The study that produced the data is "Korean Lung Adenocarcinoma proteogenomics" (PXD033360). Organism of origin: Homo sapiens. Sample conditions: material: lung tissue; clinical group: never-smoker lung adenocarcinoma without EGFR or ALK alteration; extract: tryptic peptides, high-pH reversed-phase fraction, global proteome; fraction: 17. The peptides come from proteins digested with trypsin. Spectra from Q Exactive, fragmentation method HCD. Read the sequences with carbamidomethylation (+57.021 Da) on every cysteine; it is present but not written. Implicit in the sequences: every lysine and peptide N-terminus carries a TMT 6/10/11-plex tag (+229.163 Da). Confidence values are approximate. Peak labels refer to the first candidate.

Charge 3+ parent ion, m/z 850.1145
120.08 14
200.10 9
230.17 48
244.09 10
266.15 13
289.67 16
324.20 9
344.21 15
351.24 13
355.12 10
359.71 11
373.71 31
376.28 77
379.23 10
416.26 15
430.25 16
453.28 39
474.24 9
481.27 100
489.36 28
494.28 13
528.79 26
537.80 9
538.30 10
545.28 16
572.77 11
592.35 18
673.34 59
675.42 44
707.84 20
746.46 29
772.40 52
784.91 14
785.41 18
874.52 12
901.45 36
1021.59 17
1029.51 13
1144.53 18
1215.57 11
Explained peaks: y1 +K (376.28), y2 +L (489.36), y4 +GE (675.42), y5 +A (746.46), y6 +Q (874.52), y7 +F (1021.59), b2 +DE (474.24), b3 +A (545.28), b4 +Q (673.34), b5 +V (772.40), b6 +E (901.45), b7 +Q (1029.51), b8 +D (1144.53), b9 +A (1215.57), internal AQ (200.10), internal QD (244.09), imm F (120.08), cleaved tag (230.17)
Best hit: DEAQVEQDAQALFQAGELK
Reliability: 99%
Next best: none
Mods: only the fixed ones
Calculated monoisotopic mass: 2547.3222 Da
Precursor mass error: -0.2 ppm
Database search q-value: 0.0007
Protein's organism: Homo sapiens
Precursor neutral mass: 2547.322 Da
Order not shown by the fragments: D1-E2, Q10-L12, G16-E17